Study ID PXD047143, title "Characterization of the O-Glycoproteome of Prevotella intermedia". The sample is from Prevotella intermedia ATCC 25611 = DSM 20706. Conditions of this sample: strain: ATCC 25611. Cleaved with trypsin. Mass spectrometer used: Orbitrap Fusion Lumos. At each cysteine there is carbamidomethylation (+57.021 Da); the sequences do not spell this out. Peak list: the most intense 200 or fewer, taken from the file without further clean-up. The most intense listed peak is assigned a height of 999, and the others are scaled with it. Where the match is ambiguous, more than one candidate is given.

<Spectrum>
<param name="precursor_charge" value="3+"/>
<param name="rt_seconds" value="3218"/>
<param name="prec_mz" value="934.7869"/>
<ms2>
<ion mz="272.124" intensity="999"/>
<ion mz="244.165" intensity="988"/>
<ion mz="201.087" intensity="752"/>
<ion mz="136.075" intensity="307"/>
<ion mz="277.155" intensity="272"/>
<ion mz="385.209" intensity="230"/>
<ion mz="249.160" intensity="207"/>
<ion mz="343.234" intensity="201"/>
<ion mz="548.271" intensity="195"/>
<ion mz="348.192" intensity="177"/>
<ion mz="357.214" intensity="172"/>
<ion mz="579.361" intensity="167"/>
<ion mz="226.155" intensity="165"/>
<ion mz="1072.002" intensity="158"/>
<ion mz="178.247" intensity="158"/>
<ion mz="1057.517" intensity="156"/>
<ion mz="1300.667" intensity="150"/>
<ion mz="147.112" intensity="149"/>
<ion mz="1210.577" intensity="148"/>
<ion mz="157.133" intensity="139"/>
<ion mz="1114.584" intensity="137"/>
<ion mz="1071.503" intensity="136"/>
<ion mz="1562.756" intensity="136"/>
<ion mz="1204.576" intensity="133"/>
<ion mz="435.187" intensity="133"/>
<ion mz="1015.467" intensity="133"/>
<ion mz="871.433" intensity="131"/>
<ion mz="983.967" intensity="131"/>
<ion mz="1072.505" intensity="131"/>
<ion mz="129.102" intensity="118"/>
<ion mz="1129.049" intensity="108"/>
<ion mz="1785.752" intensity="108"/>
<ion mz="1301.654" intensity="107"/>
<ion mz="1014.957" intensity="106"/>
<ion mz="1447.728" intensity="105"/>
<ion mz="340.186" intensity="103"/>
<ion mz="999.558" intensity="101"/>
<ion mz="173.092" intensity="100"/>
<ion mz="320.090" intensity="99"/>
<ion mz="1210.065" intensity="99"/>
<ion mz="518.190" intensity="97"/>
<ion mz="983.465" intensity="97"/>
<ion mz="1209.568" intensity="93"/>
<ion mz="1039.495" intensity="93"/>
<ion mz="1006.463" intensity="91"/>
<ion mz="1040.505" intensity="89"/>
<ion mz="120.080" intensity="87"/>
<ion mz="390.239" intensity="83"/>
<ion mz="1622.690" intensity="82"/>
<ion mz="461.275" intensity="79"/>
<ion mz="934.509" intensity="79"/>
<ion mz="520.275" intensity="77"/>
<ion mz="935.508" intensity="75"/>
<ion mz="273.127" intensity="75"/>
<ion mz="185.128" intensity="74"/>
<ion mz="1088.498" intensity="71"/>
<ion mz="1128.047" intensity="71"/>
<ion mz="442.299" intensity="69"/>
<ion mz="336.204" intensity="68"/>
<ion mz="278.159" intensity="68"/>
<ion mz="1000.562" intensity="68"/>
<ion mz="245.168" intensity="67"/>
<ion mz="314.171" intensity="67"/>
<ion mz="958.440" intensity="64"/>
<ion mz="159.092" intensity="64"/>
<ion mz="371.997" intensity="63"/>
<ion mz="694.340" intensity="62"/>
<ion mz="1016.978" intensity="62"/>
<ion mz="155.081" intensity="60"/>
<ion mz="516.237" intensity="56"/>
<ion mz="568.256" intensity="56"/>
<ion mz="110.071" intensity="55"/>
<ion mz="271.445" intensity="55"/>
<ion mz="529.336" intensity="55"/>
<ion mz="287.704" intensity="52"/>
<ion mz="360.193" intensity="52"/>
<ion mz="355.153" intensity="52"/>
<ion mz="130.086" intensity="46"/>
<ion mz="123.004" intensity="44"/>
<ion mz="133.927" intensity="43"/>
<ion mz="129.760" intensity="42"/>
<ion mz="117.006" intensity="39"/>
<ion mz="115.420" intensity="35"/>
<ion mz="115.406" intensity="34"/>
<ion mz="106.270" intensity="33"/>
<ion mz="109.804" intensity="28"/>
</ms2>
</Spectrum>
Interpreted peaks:
110.07	imm. H
120.08	imm. F
129.10	y1-H2O
130.09	y1-NH3
136.08	imm. Y
147.11	y1
157.13	int(AI-CO)
159.09	imm. W
173.09	a2
185.13	int(AI)
201.09	b2
226.16	y2-H2O
244.17	y2
245.17	y2 isotope
249.16	int(IY-CO)
272.12	b3
273.13	b3 isotope
277.16	int(IY)
278.16	int(IY) isotope
314.17	int(EAI)
320.09	int(GDM[Oxidation])
336.20	int(HVV)
343.23	y3
348.19	int(AIY)
357.21	a4
385.21	b4
390.24	int(IYL)
442.30	y4
461.28	int(AIYL)
520.28	a5
548.27	b5
579.36	y5
999.56	y8
1000.56	y8 isotope
1014.96	y16++
1015.47	y16++ isotope
1071.50	y17++
1072.00	y17++ isotope
1072.51	y17++ 2nd isotope
1114.58	y9
1128.05	y18++
1209.57	y19++
1210.07	y19++ isotope
1300.67	y10
1447.73	y11
1562.76	y12
Possible peptides:
1) AEAIYLLGDM[Oxidation]FDFWDEYKHVVPK (prob. 99%)
Mods: oxidation on M10
Formula: C133H188N28O37S
Monoisotopic mass: 2801.3411 Da
Error: -0.8 ppm
Explained intensity: 72%
Cleavages seen: 16 of 22
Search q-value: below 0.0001